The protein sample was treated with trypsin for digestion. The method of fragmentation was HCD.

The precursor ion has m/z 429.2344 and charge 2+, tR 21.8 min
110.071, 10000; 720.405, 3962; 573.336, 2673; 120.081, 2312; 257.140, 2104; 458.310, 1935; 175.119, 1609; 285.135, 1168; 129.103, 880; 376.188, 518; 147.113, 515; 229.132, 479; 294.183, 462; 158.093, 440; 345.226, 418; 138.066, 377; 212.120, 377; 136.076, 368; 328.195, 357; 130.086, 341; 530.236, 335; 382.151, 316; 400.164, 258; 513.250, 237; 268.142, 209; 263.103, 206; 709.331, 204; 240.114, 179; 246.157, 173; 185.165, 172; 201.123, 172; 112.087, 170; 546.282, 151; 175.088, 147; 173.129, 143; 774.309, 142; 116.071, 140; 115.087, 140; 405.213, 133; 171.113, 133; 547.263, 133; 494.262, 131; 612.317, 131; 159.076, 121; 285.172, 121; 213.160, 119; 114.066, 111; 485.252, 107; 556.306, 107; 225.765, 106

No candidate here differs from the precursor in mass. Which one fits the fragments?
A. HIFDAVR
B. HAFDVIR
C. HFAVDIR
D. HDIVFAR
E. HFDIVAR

Choice E, HFDIVAR. Match counts for b and y ions: 4 for A, 2 for B, 4 for C, 4 for D and 10 for E.

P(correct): 0.99
Fragment ions: 175.119 [y1], 246.157 [y2], 345.226 [y3], 458.310 [y4], 573.336 [y5], 720.405 [y6], 285.135 [b2], 400.164 [b3], 513.250 [b4], 612.317 [b5], 158.093 [y1-NH3], 229.132 [y2-NH3], 556.306 [y5-NH3], 382.151 [b3-H2O], 257.140 [a2], 485.252 [a4], 171.113 [int(VA)], 185.165 [int(IV-CO)], 213.160 [int(IV)], 263.103 [int(FD)], 376.188 [int(FDI)], 110.071 [imm. H], 112.087 [imm. R-NH3], 120.081 [imm. F]